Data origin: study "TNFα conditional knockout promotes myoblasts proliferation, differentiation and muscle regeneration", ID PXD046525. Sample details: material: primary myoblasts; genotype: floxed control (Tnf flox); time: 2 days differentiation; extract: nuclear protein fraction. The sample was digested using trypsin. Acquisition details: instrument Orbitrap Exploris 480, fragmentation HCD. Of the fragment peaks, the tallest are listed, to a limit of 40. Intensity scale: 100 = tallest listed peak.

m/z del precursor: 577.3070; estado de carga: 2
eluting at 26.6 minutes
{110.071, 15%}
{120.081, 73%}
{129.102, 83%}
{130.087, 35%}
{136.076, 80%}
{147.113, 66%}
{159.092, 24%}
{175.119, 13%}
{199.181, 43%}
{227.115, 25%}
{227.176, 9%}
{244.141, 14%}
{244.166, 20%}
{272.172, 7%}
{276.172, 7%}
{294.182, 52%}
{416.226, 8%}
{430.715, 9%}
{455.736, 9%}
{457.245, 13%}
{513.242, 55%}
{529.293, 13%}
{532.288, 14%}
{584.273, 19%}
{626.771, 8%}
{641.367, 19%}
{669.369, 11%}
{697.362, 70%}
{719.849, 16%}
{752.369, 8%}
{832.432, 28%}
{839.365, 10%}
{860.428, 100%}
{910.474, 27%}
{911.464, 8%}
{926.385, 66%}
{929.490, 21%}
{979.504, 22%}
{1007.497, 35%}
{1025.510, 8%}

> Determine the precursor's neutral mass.
1152.599 Da [(m/z − 1.00728) × 2].

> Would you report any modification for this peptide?
Yes. Present: deamidation on N5.

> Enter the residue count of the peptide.
10 residues in total.

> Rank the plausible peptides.
1. SRPGN[Deamidated]ALYFK 0.98

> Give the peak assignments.
120.081 → imm F
129.102 → y1-18
130.087 → y1-17
136.076 → imm Y
147.113 → y1
227.115 → b2-17
244.141 → b2
276.172 → y2-18
294.182 → y2
430.715 → b8^2+
455.736 → y8^2+
457.245 → y3
513.242 → b5
584.273 → b6
641.367 → y5
669.369 → a7
697.362 → b7
832.432 → a8
860.428 → b8
910.474 → y8
979.504 → a9
1007.497 → b9